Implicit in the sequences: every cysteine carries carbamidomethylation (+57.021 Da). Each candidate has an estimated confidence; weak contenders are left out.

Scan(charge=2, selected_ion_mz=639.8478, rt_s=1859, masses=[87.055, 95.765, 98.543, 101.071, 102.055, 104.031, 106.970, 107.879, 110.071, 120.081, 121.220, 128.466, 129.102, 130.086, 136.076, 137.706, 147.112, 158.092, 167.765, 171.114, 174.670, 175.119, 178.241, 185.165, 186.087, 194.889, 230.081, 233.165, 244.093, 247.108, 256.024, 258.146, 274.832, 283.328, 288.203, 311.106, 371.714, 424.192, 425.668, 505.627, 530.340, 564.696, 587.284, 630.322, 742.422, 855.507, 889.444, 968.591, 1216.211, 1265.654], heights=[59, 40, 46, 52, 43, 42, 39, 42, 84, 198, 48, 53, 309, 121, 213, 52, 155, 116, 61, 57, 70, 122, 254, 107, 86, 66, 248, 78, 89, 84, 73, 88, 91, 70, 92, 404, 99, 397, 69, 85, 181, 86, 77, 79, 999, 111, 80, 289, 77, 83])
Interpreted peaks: 175.119 y(1), 530.340 y(4), 742.422 y(6), 371.714 y(6)++, 855.507 y(7), 968.591 y(8), 311.106 b(2), 424.192 b(3), 158.092 y(1)-NH3, 247.108 b(2)-CH4SO, 101.071 imm(Q), 136.076 imm(Y)
Putative peptide: YM[Oxidation]LIPDVQKR (prob. 99%)
Chemical formula: C57H95N15O16S
Precursor error: +0.7 ppm
Explained intensity: 47%
Bond coverage: 5 of 9
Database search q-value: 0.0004
Precursor neutral mass: 1277.681 Da
Order not fixed by the main ion series: Y1-M2, P5-D6, V7-K9

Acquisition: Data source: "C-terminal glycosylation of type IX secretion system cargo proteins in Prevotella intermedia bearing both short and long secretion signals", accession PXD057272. The sample derives from Prevotella intermedia ATCC 25611 = DSM 20706. Peptides were produced with trypsin as the protease. The mass spectrometer used for acquisition was Orbitrap Fusion Lumos.